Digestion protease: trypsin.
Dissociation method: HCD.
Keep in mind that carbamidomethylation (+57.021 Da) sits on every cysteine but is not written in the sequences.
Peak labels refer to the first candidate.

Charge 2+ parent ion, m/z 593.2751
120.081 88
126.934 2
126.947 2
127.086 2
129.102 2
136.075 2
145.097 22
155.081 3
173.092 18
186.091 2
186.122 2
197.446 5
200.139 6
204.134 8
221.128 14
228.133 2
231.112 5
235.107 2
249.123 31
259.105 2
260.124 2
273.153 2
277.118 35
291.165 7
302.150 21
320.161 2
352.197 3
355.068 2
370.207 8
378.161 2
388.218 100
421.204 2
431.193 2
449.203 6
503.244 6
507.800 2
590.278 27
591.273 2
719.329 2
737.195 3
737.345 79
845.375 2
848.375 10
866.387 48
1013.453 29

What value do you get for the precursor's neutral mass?
That works out to 1184.536 Da: (m/z − 1.00728) × 2.

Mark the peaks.
204.134 is y2 +GK, 291.165 is y3 +S, 388.218 is y4 +P, 503.244 is y5 +D, 590.278 is y6 +S, 737.345 is y7 +F, 866.387 is y8 +E, 1013.453 is y9 +F, 173.092 is b2 +AT, 320.161 is b3 +F, 449.203 is b4 +E, 129.102 is y1-18, 186.122 is y2-18, 273.153 is y3-18, 370.207 is y4-18, 719.329 is y7-18, 848.375 is y8-18, 155.081 is b2-18, 302.150 is b3-18, 431.193 is b4-18, 145.097 is a2, 221.128 is TF-28 internal, 231.112 is TF-18 internal, 235.107 is FS internal, 249.123 is TF internal, 259.105 is FE-18 internal, 277.118 is FE internal, 120.081 is immonium F

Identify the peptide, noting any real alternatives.
ATFEFSDPSGK
Conf.: high
Lower-ranked matches: nothing close

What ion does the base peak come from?
The ion observed at m/z 388.218 is y4. It represents the last 4 residues (PSGK), charge 1+.

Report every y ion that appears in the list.
y2, y3, y4, y5, y6, y7, y8 and y9.

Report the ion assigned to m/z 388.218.
The signal at m/z 388.218 is annotated y4: the last 4 residues (PSGK), charge 1+.

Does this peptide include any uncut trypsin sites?
No.